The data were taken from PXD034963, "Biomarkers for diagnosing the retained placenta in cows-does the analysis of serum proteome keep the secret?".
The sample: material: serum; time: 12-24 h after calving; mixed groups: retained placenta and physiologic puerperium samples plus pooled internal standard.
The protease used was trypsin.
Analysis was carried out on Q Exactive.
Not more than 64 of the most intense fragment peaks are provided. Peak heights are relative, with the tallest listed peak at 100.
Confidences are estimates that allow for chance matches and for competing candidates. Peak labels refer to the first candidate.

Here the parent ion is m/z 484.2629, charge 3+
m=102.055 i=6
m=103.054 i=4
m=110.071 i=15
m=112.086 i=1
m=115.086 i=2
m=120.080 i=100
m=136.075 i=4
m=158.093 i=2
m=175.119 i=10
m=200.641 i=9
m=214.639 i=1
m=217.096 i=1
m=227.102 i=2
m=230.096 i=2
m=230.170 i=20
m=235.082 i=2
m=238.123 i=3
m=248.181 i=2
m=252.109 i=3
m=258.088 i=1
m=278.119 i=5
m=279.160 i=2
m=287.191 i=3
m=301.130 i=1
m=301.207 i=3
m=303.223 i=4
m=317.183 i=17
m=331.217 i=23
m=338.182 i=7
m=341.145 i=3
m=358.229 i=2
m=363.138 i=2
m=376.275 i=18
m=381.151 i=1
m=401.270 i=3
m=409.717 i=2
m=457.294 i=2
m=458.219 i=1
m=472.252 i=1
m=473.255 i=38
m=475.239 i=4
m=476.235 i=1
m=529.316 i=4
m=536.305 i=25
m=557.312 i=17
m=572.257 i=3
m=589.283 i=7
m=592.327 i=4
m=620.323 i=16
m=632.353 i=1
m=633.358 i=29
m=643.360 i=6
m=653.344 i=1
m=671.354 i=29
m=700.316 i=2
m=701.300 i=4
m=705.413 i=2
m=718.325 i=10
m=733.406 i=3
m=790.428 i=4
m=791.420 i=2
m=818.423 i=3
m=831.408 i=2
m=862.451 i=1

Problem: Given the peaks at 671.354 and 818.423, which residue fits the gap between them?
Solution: A residue mass of 147.068, that of phenylalanine (F), matches the observed gap of 147.069.

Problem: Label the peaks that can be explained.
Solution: [(376.275, "y1"), (536.305, "y2"), (633.358, "y3"), (317.183, "y3 2+"), (331.217, "b1"), (557.312, "b3"), (671.354, "b4"), (818.423, "b5"), (653.344, "b4-H2O"), (303.223, "a1"), (529.316, "a3"), (643.360, "a4"), (790.428, "a5"), (227.102, "int. PE"), (230.096, "int. PC(cam)-CO"), (258.088, "int. PC(cam)"), (341.145, "int. PEN"), (102.055, "imm(E)"), (120.080, "imm(F)"), (230.170, "whole tag")]

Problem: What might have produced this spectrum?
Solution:
* (tmt)-TPENFPC(cam)K(tmt) (0.99)
Further peaks fit a co-eluting peptide: (tmt)-AGDFLENHYR [z=3] - y1 175.119, y2 338.182, b2 358.229, b3 473.255, y3 475.239, y4 589.283, b4 620.323, y5 718.325, b5 733.406, y6 831.408, b6 862.451